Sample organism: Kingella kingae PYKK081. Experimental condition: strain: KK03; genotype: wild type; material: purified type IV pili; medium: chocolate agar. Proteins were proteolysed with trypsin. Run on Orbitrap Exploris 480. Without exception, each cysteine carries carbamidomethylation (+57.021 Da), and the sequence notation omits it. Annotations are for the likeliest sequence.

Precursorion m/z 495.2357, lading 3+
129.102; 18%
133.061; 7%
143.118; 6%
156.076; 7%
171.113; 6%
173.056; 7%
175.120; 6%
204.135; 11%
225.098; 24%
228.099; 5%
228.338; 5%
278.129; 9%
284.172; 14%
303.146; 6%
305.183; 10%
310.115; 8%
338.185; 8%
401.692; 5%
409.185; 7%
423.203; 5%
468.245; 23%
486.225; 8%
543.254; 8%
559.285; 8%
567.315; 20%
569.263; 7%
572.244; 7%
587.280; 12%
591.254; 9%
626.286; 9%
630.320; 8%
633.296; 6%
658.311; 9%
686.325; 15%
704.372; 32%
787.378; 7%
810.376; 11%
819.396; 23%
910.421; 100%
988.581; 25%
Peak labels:
* 129.102 = y(1)-H2O
* 225.098 = b(2)
* 284.172 = y(2)
* 338.185 = b(3)
* 626.286 = b(6)
* 686.325 = y(5)
* 787.378 = y(6)
Match: SHISSNATSWEHK, probability 90%
Formula: C63H94N20O22
Calculated monoisotopic mass: 1482.6852 Da
Precursor error: +0.1 ppm
Bonds covered: 6 of 12
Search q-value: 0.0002
Residues the ladder does not order: S1-H2, S4-N6, S9-E11, H12-K13